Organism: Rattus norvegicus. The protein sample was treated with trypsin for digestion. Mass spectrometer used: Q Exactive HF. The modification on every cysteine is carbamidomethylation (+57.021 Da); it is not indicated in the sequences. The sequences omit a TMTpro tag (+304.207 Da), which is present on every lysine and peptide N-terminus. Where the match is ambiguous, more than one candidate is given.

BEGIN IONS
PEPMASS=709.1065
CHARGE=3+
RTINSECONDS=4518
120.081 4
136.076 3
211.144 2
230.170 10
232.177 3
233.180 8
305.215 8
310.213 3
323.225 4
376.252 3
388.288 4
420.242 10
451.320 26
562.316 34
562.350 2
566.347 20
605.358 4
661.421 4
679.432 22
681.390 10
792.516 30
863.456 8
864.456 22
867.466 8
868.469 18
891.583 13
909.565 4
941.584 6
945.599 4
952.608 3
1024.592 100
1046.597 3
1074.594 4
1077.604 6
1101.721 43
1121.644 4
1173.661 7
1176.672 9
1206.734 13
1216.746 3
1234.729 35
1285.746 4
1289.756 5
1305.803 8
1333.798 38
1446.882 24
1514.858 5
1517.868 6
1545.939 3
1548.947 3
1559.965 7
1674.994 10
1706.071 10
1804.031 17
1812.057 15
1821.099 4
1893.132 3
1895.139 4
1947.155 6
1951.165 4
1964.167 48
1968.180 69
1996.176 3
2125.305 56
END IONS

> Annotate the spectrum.
PL internal at 211.14, whole tag at 305.22, PLV internal at 310.21, b1 at 420.24, y1 at 451.32, y2 at 566.35, GKD internal at 605.36, y3-H2O at 661.42, y3 at 679.43, y4 at 792.52, y5 at 891.58, b3 at 909.57, b4 at 1024.59, y7 at 1101.72, b5 at 1121.64, a6 at 1206.73, y8 at 1216.75, b6 at 1234.73, a7 at 1305.80, b7 at 1333.80, b8 at 1446.88, b9 at 1559.97, b10 at 1674.99, y10 at 1706.07, parent at 2125.31

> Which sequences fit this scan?
DGKDPLVLLDK
Probability: 0.99

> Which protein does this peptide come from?
Reticulon-3 (Rtn3, Q6RJR6), residues 96 to 106.

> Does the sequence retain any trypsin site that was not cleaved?
The chain stayed uncut after K3, which makes 1.